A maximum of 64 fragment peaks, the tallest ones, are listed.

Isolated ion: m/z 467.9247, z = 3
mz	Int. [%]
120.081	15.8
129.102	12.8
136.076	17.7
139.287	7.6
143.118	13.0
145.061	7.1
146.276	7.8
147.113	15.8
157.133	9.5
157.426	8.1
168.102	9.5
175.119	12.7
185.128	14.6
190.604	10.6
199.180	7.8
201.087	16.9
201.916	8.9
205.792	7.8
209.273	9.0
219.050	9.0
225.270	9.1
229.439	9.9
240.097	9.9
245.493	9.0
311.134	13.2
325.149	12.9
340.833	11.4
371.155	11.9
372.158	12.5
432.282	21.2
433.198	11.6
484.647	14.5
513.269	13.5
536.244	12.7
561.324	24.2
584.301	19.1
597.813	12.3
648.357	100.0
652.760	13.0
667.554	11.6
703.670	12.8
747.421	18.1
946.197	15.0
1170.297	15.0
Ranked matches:
  LAEQAAAVSETALK [confident]
Elemental formula: C60H104N16O22
Monoisotopic mass: 1400.7511 Da
Intensity explained: 39%
Cleavages seen: 8 of 13
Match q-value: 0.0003
Protein: OmpA-like domain-containing protein (THSYN_00905, A0A2K8U286)
Protein positions: 38-51
Residues the ladder does not order: L1-A2, E3-A5, T11-L13
Assigned peaks:
- y1, 147.113
- y4, 432.282
- y5, 561.324
- y6, 648.357
- y7, 747.421
- b2, 185.128
- b5, 513.269
- b6, 584.301
- y1-H2O, 129.102
- a2, 157.133

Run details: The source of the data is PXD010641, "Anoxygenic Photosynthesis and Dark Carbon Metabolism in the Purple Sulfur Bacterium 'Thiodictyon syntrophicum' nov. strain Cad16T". Organism: Candidatus Thiodictyon syntrophicum str. Cad16. Purple sulfur bacterium str. Cad16T cultures were incubated in dialysis bags in the Lake Cadagno chemocline for three months. Samples were taken during day (light) and night (dark) to compare the proteome by label-free quantitative proteomics. Cell pellets lysed in sodium deoxycholate, sonicated, digested with iST kit; nanoLC C18 column, Q Exactive DDA, label-free quantification with MaxQuant. Conditions of this sample: strain: Cad16T; genome: GCA_002813775.1; material: cells from in situ dialysis bag culture; medium: autotrophic Pfennig's medium II; setting: Lake Cadagno chemocline, in situ. Protease: trypsin. Run on Q Exactive, fragmented with HCD.